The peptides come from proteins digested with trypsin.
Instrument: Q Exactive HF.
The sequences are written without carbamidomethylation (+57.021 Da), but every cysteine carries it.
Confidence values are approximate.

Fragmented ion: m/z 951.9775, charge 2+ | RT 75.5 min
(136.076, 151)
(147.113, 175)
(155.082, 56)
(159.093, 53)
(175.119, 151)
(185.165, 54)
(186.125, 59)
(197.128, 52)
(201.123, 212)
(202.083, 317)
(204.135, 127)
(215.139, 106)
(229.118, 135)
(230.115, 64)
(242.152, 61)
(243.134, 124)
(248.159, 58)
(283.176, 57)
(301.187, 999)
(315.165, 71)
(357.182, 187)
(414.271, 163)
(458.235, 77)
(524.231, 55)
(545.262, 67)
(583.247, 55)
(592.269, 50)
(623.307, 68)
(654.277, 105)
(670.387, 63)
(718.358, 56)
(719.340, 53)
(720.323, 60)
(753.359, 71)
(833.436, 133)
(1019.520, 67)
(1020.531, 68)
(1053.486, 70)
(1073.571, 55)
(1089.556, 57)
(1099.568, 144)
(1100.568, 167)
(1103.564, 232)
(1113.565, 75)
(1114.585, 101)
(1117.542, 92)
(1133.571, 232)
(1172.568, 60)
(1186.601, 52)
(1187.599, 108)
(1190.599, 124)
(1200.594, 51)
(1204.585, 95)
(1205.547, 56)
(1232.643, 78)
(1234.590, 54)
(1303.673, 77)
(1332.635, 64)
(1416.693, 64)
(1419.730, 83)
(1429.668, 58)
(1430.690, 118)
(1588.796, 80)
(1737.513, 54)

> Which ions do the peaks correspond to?
y3 (301.19); b2 (202.08); y9 (1133.57); y1 (147.11); y4 (414.27); imm. Y (136.08); y2 (204.14); b7-NH3 (654.28); y14 (1588.80); y10 (1232.64); y11 (1303.67); b8-NH3 (753.36); b3 (315.17); b10-NH3 (1053.49); y8 iso1 (1020.53); y8 (1019.52); y6 (670.39); QL internal (242.15); y2-H2O (186.13); y3-H2O (283.18); PG internal (155.08); b6-NH3 (583.25); imm. W (159.09)

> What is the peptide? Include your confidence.
SNIGNNAVNWYQQLPGK
Conf.: confident

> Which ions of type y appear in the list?
y1, y2, y3, y4, y6, y8, y9, y10, y11 and y14.

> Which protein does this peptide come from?
Immunoglobulin lambda variable 1-36 (IGLV1-36, A0A0B4J1U3), residues 46 to 62.